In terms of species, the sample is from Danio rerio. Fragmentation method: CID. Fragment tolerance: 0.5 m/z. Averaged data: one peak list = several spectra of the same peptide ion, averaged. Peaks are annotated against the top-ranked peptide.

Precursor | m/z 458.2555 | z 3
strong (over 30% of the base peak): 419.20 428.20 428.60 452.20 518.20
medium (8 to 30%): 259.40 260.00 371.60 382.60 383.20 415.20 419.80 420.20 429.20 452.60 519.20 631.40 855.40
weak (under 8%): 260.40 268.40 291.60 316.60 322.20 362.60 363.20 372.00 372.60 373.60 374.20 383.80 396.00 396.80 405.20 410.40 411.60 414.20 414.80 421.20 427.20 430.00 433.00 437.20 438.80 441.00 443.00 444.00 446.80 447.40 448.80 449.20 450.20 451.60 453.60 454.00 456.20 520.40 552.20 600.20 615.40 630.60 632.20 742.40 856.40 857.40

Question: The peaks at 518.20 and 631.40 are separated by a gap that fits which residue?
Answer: A gap of 113.20 fits leucine or isoleucine (L/I), residue mass 113.08.

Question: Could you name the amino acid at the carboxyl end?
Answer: Arginine [R].

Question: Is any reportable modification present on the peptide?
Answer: Yes. Modification entry: carbamidomethylation on C6.

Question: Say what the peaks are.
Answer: b7 2+ 428.20; y4 518.20; b7-H2O 2+ 419.20; precursor-H2O 3+ 452.20; y4 13C 519.20; y4 2+ 260.00; b7 855.40; b6 2+ 371.60; y5 631.40; b7 13C 856.40; y2 322.20; b6 742.40

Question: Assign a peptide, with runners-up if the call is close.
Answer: LRPNTC[Carbamidomethyl]LPVFR (prob. 0.99)

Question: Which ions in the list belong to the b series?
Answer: b6 and b7.

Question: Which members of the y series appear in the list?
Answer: y2, y4 and y5.

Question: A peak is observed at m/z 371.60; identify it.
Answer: m/z 371.60 is due to b6 2+, that is, the first 6 residues (LRPNTC), charge 2+.